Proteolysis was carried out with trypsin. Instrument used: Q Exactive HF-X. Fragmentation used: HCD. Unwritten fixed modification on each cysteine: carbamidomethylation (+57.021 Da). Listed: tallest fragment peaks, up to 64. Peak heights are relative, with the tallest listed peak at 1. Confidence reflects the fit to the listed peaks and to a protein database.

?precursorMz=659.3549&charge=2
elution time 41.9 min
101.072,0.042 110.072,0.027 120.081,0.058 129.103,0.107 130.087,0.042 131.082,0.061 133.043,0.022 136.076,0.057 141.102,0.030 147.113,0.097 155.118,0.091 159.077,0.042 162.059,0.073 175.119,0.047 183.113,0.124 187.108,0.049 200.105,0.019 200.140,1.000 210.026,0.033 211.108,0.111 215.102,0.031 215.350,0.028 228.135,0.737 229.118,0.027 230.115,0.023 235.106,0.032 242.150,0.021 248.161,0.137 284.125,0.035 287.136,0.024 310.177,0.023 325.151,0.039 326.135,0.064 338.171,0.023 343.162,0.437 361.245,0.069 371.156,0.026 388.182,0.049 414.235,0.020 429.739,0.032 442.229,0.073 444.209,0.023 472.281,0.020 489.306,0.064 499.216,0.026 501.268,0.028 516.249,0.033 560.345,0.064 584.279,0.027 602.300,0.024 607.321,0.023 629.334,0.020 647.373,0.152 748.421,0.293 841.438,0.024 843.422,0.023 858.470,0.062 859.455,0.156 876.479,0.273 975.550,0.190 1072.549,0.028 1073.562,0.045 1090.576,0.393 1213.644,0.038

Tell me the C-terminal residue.
Lysine, written K.

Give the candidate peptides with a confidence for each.
NLDVQTSAQITK
Certainty: near certain, 99%

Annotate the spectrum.
200.140 a2; 228.135 b2; 343.162 b3; 1090.576 y10; 748.421 y7; 876.479 y8; 975.550 y9; 859.455 y8-NH3; 647.373 y6; 248.161 y2; 211.108 b2-NH3; 129.103 y1-H2O; 147.113 y1; 442.229 b4; 361.245 y3; 560.345 y5; 326.135 b3-NH3; 489.306 y4; 858.470 y8-H2O; 131.082 internal SA-CO; 388.182 internal QTSA; 187.108 internal DV-CO; 130.087 y1-NH3; 159.077 internal SA; 101.072 imm(Q); 325.151 b3-H2O; 429.739 y8-H2O++; 215.102 internal DV; 229.118 internal LD; 287.136 internal SAQ; 230.115 internal QT; 444.209 internal DVQT; 242.150 internal QI; 472.281 y4-NH3; 414.235 a4; 200.105 internal AQ

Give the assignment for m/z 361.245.
The ion at m/z 361.245 is y3, corresponding to the last 3 residues (ITK), charge 1+.

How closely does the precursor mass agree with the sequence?
The theoretical value, m/z 659.3541, yields a relative error of +1.3 ppm.